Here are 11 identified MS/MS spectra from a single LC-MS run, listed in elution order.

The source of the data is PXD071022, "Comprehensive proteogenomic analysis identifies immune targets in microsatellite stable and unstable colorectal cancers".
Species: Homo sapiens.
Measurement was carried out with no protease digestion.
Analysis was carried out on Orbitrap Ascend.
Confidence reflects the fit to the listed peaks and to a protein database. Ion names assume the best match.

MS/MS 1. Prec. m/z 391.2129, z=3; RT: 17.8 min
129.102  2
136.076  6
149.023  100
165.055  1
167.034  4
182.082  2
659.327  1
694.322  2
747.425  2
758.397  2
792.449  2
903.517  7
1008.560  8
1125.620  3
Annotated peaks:
136.076,Y immonium
182.082,y1
659.327,b5-NH3
758.397,b6-NH3
903.517,b7
1008.560,y8
Putative peptide: YRREAVKSY
ID confidence: high, 90%
Could also be: none close
Formula: C52H82N16O15
Mass error: +2.0 ppm
Matched intensity: 17%
From protein: 6-phosphofructo-2-kinase/fructose-2,6-bisphosphatase 2 (PFKFB2, O60825)
Protein positions: 77-85
Species: Homo sapiens
Stretches of unproven order: R2-K7

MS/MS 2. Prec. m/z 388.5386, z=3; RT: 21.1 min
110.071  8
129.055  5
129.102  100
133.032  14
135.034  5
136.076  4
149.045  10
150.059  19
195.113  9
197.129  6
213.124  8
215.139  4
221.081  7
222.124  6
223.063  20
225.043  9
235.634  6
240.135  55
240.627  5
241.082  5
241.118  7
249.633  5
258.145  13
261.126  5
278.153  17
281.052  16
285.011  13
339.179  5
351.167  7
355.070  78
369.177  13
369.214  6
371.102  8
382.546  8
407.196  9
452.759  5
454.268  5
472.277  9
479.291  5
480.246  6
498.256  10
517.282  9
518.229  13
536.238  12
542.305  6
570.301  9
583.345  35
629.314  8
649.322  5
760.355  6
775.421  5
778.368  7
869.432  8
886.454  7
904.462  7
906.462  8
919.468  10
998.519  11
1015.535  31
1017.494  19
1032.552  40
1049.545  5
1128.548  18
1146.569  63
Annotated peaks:
150.059,y1
240.135,b2-H2O
241.118,b2-NH3
249.633,b4-NH3++
258.145,b2
261.126,y2-NH3
278.153,y2
369.214,b3-NH3
407.196,y3
498.256,b4-NH3
518.229,y4-H2O
536.238,y4
649.322,y5
760.355,y6-H2O
778.368,y6
869.432,b7-NH3
886.454,b7
906.462,y7
1017.494,y8-H2O
Putative peptide: KEKELEEKM
ID confidence: very high, 99%
Could also be: none close
Formula: C49H86N12O18S
Mass error: +3.1 ppm
Matched intensity: 26%
From protein: Structural maintenance of chromosomes protein 6 (SMC6, Q96SB8)
Protein positions: 839-847
Species: Homo sapiens
Stretches of unproven order: K1-E2

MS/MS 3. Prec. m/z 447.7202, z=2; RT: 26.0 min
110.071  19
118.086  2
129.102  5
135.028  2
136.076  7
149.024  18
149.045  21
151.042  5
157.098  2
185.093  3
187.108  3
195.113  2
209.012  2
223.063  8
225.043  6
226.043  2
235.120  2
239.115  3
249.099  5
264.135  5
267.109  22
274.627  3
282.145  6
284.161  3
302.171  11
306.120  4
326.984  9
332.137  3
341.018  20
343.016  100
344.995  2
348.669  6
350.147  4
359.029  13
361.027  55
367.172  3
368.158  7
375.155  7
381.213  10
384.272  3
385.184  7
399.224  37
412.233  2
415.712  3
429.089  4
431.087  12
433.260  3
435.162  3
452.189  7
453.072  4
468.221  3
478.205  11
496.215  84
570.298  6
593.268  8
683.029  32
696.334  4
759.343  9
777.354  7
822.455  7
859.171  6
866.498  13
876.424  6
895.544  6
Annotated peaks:
110.071,H immonium
118.086,y1
187.108,y2-H2O
239.115,a2
249.099,b2-H2O
264.135,internal-PPS-H2O
267.109,b2
282.145,internal-PPS
284.161,y3-H2O
302.171,y3
350.147,b3-H2O
368.158,b3
381.213,y4-H2O
399.224,y4
468.221,a4
478.205,b4-H2O
496.215,b4
593.268,b5
759.343,b7-H2O
777.354,b7
Putative peptide: HETQPPSV
ID confidence: very high, 99%
Could also be: none close
Formula: C38H59N11O14
Mass error: +1.7 ppm
Matched intensity: 37%
From protein: Importin-9 (IPO9, Q96P70)
Protein positions: 526-533
Species: Homo sapiens
Stretches of unproven order: H1-E2, P6-S7

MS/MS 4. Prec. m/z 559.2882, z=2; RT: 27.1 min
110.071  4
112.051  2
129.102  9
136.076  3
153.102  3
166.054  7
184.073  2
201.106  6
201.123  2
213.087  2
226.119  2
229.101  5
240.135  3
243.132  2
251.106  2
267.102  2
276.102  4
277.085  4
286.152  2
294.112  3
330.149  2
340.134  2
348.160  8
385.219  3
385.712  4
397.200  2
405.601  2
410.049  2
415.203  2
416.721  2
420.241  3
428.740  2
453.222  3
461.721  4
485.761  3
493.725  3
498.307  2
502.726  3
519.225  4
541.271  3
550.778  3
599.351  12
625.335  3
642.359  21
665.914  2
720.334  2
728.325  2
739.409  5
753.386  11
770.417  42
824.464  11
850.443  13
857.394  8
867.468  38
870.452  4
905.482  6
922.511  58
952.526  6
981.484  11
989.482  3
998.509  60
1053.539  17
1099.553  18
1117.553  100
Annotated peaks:
240.135,b2-H2O
251.106,y2
330.149,y3-H2O
348.160,y3
385.219,internal-RLD
385.712,b6++
550.778,precursor-NH3++
625.335,b5-NH3
642.359,b5
753.386,b6-NH3
770.417,b6
850.443,b7-NH3
867.468,b7
981.484,b8-NH3
989.482,y8
998.509,b8
Putative peptide: KERLDQPMT
ID confidence: very high, 99%
Could also be: none close
Formula: C46H80N14O16S
Mass error: +1.9 ppm
Matched intensity: 39%
From protein: Ubiquitin-like modifier-activating enzyme 1 (UBA1, P22314)
Protein positions: 1008-1016
Species: Homo sapiens
Stretches of unproven order: E2-D5

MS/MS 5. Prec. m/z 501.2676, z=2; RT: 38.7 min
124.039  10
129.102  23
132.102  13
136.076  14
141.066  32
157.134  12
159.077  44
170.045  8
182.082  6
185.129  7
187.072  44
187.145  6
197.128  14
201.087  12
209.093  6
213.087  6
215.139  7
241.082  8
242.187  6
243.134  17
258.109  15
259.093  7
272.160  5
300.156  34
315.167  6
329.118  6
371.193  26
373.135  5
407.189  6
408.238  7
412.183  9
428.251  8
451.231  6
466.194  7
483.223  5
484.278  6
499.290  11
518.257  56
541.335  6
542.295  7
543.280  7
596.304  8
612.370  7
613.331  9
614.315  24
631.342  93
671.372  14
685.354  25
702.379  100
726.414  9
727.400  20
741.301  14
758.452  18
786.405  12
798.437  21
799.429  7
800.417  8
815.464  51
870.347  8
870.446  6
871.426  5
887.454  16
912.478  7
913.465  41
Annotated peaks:
157.134,internal-LA-CO
159.077,a2
185.129,internal-LA
187.072,b2
215.139,internal-EL-CO
242.187,internal-IK
243.134,internal-EL
258.109,y3-NH3
272.160,a3
300.156,b3
315.167,internal-KDA
371.193,b4
373.135,y4-NH3
408.238,y8++
428.251,internal-AIKD
484.278,b5
518.257,y5
612.370,b6
613.331,y6-H2O
614.315,y6-NH3
631.342,y6
685.354,y7-NH3
702.379,y7
727.400,b7
798.437,b8
815.464,y8
912.478,b9
Putative peptide: GELAIKDANA
ID confidence: very high, 99%
Could also be: none close
Formula: C42H72N12O16
Mass error: +1.7 ppm
Matched intensity: 62%
From protein: Keratin, type II cytoskeletal 8 (KRT8, P05787)
Protein positions: 342-351
Species: Homo sapiens
Stretches of unproven order: G1-E2

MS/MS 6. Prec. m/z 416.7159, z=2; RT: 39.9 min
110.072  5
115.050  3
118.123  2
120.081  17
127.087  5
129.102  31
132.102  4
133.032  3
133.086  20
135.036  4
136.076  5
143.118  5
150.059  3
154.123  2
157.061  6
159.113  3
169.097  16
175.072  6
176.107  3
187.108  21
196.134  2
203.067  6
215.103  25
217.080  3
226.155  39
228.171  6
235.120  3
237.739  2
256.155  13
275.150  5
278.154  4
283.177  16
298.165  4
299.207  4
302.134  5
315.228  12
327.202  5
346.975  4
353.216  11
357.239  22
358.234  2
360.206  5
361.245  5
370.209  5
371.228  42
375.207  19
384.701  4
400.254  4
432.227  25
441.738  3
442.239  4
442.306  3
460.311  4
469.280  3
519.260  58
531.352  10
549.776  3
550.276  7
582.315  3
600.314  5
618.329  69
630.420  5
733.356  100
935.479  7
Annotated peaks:
150.059,y1
187.108,a2
215.103,b2
226.155,internal-PK
278.154,y2
283.177,internal-GPK
302.134,internal-DVS
370.209,internal-SGPK
375.207,y3
432.227,y4
519.260,y5
600.314,y6-H2O
618.329,y6
733.356,y7
Putative peptide: VDVSGPKM
ID confidence: very high, 99%
Could also be: none close
Formula: C35H61N9O12S
Mass error: +1.4 ppm
Matched intensity: 53%
From protein: Neuroblast differentiation-associated protein AHNAK (AHNAK, Q09666)
Protein positions: 1411-1418
Species: Homo sapiens
Stretches of unproven order: none

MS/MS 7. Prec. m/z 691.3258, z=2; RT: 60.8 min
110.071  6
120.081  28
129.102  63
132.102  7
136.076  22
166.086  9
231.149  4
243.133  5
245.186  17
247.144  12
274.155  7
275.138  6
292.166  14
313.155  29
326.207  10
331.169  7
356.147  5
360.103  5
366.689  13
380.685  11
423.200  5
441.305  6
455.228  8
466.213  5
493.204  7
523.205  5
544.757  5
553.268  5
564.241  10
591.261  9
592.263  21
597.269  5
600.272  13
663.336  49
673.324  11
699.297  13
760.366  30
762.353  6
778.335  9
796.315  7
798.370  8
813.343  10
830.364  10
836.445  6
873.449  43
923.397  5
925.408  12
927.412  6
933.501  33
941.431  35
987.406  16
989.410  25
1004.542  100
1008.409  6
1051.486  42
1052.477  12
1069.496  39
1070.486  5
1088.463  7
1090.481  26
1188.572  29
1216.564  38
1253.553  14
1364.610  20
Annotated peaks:
120.081,F immonium
136.076,Y immonium
166.086,y1
274.155,b2-H2O
275.138,b2-NH3
292.166,b2
313.155,y2
423.200,y3-H2O
455.228,b3
600.272,b9-NH3++
699.297,b5
796.315,b6-NH3
798.370,y6
813.343,b6
927.412,y7
941.431,b7
1051.486,b8-H2O
1052.477,b8-NH3
1069.496,b8
1090.481,y8
1188.572,a9
1216.564,b9
1253.553,y9
Putative peptide: KYYEDNKQFF
ID confidence: very high, 99%
Could also be: none close
Formula: C66H88N14O19
Mass error: +1.5 ppm
Matched intensity: 40%
From protein: NADH dehydrogenase [ubiquinone] 1 alpha subcomplex subunit 12 (NDUFA12, Q9UI09)
Protein positions: 47-56
Species: Homo sapiens
Stretches of unproven order: none

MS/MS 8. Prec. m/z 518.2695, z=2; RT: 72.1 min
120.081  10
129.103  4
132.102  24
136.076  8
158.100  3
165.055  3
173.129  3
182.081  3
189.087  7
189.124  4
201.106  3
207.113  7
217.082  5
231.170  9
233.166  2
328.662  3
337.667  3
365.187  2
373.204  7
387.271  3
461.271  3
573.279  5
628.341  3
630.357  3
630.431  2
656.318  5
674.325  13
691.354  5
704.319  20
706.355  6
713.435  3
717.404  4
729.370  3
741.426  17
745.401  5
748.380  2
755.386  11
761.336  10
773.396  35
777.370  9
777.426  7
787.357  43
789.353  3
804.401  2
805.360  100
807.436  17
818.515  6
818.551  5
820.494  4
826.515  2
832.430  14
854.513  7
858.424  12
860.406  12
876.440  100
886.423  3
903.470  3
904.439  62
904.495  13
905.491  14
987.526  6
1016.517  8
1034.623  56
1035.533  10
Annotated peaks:
120.081,F immonium
132.102,y1
201.106,a2
231.170,y2
573.279,internal-PFRGD
674.325,internal-PFRGDT
704.319,b6
777.370,a7
787.357,b7-H2O
805.360,b7
807.436,y7
876.440,a8
886.423,b8-H2O
904.439,b8
904.495,y8
905.491,y8 isotope
1035.533,precursor
Putative peptide: MPFRGDTVI
ID confidence: very high, 99%
Could also be: none close
Formula: C46H74N12O13S
Mass error: +2.5 ppm
Matched intensity: 58%
From protein: Tubulin-specific chaperone D (TBCD, Q9BTW9)
Protein positions: 692-700
Species: Homo sapiens
Stretches of unproven order: F3-D6

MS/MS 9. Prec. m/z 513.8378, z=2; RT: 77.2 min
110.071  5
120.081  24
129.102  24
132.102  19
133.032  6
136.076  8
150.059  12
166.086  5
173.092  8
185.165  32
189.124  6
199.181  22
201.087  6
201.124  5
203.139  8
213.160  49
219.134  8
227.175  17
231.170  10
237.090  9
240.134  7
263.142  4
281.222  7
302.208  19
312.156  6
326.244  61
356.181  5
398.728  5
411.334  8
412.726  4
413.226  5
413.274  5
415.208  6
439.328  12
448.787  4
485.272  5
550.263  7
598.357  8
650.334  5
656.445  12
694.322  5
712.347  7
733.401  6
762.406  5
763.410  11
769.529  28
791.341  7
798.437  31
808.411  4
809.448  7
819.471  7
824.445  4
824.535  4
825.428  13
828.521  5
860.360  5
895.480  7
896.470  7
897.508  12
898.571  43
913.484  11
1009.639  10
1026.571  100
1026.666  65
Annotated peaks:
132.102,y1
203.139,y2
240.134,b2-H2O
656.445,y6
769.529,y7
824.535,b7
898.571,y8
1026.666,precursor
Putative peptide: KEIARLLAL
ID confidence: high, 90%
Could also be: none close
Formula: C47H87N13O12
Mass error: +1.3 ppm
Matched intensity: 21%
From protein: E3 ubiquitin-protein ligase UBR4 (UBR4, Q5T4S7)
Protein positions: 4215-4223
Species: Homo sapiens
Stretches of unproven order: A4-L7

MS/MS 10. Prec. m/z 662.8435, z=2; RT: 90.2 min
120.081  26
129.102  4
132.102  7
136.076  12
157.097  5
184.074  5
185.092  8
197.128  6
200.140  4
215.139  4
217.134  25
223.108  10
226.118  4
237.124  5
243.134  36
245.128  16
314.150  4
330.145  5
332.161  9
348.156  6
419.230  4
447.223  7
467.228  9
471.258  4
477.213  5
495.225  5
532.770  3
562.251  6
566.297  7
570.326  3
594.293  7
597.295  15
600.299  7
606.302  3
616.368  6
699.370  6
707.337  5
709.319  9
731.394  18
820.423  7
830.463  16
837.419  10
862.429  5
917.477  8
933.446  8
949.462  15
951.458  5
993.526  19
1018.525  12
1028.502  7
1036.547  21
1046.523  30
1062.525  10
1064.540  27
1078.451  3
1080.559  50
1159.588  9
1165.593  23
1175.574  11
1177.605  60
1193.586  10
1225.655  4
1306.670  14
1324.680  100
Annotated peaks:
120.081,F immonium
132.102,y1
136.076,Y immonium
157.097,internal-PS-CO
185.092,internal-PS
217.134,a2
243.134,y2-H2O
245.128,b2
314.150,b3-H2O
330.145,internal-PSY-H2O
332.161,b3
348.156,internal-PSY
447.223,internal-PSYV
467.228,b8-H2O++
471.258,internal-DKNL
477.213,b4-H2O
495.225,b4
532.770,b9++
562.251,internal-PSYVD
566.297,a5
594.293,b5
597.295,b10++
616.368,y5
709.319,b6
731.394,y6
830.463,y7
837.419,b7
933.446,b8-H2O
951.458,b8
993.526,y8
1036.547,a9
1046.523,b9-H2O
1064.540,b9
1080.559,y9
1165.593,a10
1175.574,b10-H2O
1177.605,y10
1193.586,b10
1324.680,precursor
Putative peptide: FPSYVDKNLEL
ID confidence: very high, 99%
Could also be: none close
Formula: C62H93N13O19
Mass error: +1.0 ppm
Matched intensity: 80%
From protein: Thiosulfate sulfurtransferase/rhodanese-like domain-containing protein 2 (TSTD2, Q5T7W7)
Protein positions: 335-345
Species: Homo sapiens
Stretches of unproven order: none

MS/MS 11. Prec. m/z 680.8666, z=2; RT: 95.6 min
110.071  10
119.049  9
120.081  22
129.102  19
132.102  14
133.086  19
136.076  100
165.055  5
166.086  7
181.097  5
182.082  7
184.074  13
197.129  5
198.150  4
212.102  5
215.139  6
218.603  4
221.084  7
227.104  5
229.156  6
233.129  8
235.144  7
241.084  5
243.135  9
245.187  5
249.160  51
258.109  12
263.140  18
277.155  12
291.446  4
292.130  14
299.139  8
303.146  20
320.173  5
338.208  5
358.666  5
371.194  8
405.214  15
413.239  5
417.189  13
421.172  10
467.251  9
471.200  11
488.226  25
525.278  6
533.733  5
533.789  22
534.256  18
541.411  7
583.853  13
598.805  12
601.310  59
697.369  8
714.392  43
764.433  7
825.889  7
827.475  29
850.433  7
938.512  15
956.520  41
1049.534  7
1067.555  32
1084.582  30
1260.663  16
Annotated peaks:
110.071,H immonium
120.081,F immonium
136.076,Y immonium
166.086,y1
215.139,internal-EI-CO
243.135,internal-EI
249.160,a2
258.109,internal-QE
277.155,b2
292.130,internal-YQ
303.146,y2
371.194,internal-QEI
405.214,b3
417.189,y3
421.172,internal-YQE
471.200,y4-NH3
488.226,y4
533.789,y9-H2O++
534.256,b4
601.310,y5
697.369,y6-NH3
714.392,y6
827.475,y7
938.512,y8-H2O
956.520,y8
1067.555,y9-NH3
1084.582,y9
Putative peptide: IYQEIILANHF
ID confidence: very high, 99%
Could also be: none close
Formula: C65H97N15O17
Mass error: -0.0 ppm
Matched intensity: 68%
From protein: RAD50-interacting protein 1 (RINT1, Q6NUQ1)
Protein positions: 686-696
Species: Homo sapiens
Stretches of unproven order: I1-Y2